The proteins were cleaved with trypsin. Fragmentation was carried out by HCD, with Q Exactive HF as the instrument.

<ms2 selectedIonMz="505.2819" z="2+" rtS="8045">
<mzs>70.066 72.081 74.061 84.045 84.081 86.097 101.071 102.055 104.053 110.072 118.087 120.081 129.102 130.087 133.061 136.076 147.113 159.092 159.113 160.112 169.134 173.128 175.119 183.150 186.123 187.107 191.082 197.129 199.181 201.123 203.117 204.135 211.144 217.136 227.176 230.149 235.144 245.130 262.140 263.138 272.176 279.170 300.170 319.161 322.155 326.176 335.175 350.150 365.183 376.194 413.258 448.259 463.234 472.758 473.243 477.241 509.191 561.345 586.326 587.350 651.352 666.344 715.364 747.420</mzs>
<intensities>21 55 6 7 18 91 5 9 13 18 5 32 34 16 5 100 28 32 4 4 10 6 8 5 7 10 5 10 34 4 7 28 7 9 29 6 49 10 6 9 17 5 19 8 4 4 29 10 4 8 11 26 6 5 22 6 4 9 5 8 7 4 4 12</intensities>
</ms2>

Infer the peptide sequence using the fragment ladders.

At charge 2+, a precursor m/z of 505.2819 gives a neutral mass of 1008.549 Da.

y ladder as read from the C-terminus, with water plus a proton (19.018) as the base:
y1 147.113: +128.095 = K
y2 204.135: +57.022 = G
y3 335.175: +131.040 = M
y4 448.259: +113.084 = L/I
y5 561.345: +113.086 = L/I
y6 747.420: +186.075 = W
Subtracting the last y ion from MH+: 262.14 = possibly V + Y

Reading, N- to C-terminus: [gap 262.14]WLLMGK (unresolved stretches are given as masses). Leu and Ile weigh the same, so both are written L.

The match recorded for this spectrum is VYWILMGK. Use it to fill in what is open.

VY weighs 262.132, for the gap of 262.14.
The peptide's calculated mass is 1008.547 Da.

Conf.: 0.99
Assigned peaks: y1 = 147.113; y2 = 204.135; y3 = 335.175; y4 = 448.259; y5 = 561.345; y6 = 747.420; b2 = 263.138; y1-H2O = 129.102; y1-NH3 = 130.087; y2-H2O = 186.123; y2-NH3 = 187.107; b2-H2O = 245.130; a2 = 235.144; IL-CO internal = 199.181; IL internal = 227.176; WI-CO internal = 272.176; WI internal = 300.170; YW-CO internal = 322.155; YW internal = 350.150; WIL internal = 413.258; YWI internal = 463.234; V immonium = 72.081; K-NH3 immonium = 84.081; L/I immonium = 86.097; M immonium = 104.053; Y immonium = 136.076; W immonium = 159.092